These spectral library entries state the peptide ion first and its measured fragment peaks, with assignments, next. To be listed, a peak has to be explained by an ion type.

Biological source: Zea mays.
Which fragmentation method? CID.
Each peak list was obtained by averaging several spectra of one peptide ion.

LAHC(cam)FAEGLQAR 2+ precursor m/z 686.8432
298.090 / 9% [HC(cam) internal]
322.182 / 23% [b3+]
374.211 / 6% [y3+]
454.217 / 6% [a4+]
482.209 / 18% [b4+]
487.286 / 3% [y4+]
526.247 / 6% [y9++]
544.311 / 17% [y5+]
585.770 / 5% [y10-H2O++]
586.278 / 6% [y10-H2O++ 13C]
594.772 / 100% [y10++]
601.281 / 8% [a5+]
629.279 / 15% [b5+]
630.291 / 35% [y11++]
672.323 / 3% [a6+]
673.353 / 23% [y6+]
677.830 / 6% [precursor-H2O++]
678.328 / 12% [precursor-NH3++]
700.316 / 7% [b6+]
744.387 / 27% [y7+]
829.367 / 5% [b7+]
891.455 / 56% [y8+]
1034.460 / 5% [y9-NH3+]
1051.490 / 52% [y9+]
1188.542 / 7% [y10+]
Certainty: 0.99